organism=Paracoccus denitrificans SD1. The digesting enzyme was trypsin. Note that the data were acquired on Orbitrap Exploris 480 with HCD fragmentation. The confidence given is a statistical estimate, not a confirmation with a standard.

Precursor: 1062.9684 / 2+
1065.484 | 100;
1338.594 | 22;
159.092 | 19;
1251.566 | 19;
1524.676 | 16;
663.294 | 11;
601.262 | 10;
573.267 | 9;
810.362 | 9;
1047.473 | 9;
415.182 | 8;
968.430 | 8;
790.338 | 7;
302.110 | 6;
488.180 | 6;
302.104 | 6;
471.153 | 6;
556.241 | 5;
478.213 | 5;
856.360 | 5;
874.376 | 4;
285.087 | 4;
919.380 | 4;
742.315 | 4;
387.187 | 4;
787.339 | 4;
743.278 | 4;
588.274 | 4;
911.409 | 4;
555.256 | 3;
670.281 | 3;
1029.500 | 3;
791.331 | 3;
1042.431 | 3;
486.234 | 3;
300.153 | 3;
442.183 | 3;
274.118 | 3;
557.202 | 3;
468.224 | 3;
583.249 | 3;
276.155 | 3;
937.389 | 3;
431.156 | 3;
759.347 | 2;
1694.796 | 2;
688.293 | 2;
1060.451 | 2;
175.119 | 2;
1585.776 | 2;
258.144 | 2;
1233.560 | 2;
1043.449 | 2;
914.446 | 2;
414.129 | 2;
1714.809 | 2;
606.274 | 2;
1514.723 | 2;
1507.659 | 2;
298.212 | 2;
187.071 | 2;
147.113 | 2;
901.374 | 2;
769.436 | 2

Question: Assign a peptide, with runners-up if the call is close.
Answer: WDEGLWSWPGTFGQSDEK - very strong, 99%

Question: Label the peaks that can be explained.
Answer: 147.113 [y1+]; 159.092 [imm(W)]; 187.071 [EG internal]; 258.144 [y2-H2O+]; 274.118 [a2+]; 276.155 [y2+]; 300.153 [EGL internal]; 302.110 [b2+]; 415.182 [DEGL internal]; 431.156 [b3+]; 478.213 [y4+]; 486.234 [EGLW internal]; 488.180 [b4+]; 573.267 [a5+]; 583.249 [b5-H2O+]; 588.274 [PGTFGQ internal]; 601.262 [b5+]; 606.274 [y5+]; 663.294 [y6+]; 759.347 [a6+]; 787.339 [b6+]; 810.362 [y7+]; 856.360 [b7-H2O+]; 874.376 [b7+]; 911.409 [y8+]; 968.430 [y9+]; 1042.431 [b8-H2O+]; 1047.473 [y10-H2O+]; 1060.451 [b8+]; 1065.484 [y10+]; 1233.560 [y11-H2O+]; 1251.566 [y11+]; 1338.594 [y12+]; 1507.659 [y13-NH3+]; 1524.676 [y13+]; 1694.796 [y15+]

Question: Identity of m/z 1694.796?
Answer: Peak at m/z 1694.796, assigned y15+: the last 15 residues (GLWSWPGTFGQSDEK), charge 1+.

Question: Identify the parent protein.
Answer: Carbamoyl phosphate synthase small chain (carA, A1B413), residues 174 to 191.